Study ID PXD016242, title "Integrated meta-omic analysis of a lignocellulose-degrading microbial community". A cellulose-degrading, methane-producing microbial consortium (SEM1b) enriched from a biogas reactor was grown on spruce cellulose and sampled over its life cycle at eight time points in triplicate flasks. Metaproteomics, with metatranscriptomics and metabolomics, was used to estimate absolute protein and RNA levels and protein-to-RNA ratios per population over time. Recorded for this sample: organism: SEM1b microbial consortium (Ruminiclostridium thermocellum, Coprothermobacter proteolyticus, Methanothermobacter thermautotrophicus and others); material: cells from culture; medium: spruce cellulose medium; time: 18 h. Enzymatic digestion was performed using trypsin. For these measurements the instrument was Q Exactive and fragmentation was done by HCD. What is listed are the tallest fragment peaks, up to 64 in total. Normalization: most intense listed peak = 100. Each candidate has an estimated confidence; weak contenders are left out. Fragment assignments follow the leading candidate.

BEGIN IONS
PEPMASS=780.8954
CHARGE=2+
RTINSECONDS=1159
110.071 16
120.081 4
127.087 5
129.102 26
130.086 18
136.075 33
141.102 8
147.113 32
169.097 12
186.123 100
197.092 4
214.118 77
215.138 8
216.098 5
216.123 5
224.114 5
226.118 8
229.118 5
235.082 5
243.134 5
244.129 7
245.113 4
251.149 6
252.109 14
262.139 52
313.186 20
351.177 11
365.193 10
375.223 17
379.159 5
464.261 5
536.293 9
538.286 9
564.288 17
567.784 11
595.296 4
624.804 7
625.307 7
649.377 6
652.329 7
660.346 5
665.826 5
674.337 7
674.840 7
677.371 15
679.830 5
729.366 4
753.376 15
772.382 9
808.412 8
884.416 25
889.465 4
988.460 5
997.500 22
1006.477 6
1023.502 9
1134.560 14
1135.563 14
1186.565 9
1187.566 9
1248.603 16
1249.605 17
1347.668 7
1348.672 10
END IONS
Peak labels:
147.113  y1
262.139  y2
375.223  y3
538.286  y4
652.329  y5
753.376  y6
884.416  y7
997.500  y8
1134.560  y9
567.784  y9++
1248.603  y10
624.804  y10++
1347.668  y11
674.337  y11++
214.118  b2
313.186  b3
564.288  b5
677.371  b6
808.412  b7
1023.502  b9
1186.565  b10
129.102  y1-H2O
130.086  y1-NH3
244.129  y2-H2O
245.113  y2-NH3
665.826  y11-NH3++
197.092  b2-NH3
660.346  b6-NH3
1006.477  b9-NH3
186.123  a2
536.293  a5
649.377  a6
772.382  precursor-NH3++
216.098  int TN
224.114  int NH-CO
229.118  int LD
251.149  int HL
252.109  int NH
351.177  int VNH
365.193  int NHL
379.159  int TNY
464.261  int VNHL
110.071  Imm-H
136.075  Imm-Y
625.307  y10++ M+1
674.840  y11++ M+1
1135.563  y9 M+1
1187.566  b10 M+1
1249.605  y10 M+1
1348.672  y11 M+1
Sequences that fit: {"NVVNHLMTNYLDK": 0.99}
Formula: C68H109N19O21S; Theoretical neutral mass: 1559.7766 Da; Matched intensity: 90%; Bond coverage: 11 of 12; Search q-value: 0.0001; From protein: AAA domain-containing protein (Cthe_3191, A3DKA7); Residues: 18-30; Neutral mass: 1559.776 Da; Stretches of unproven order: N1-V2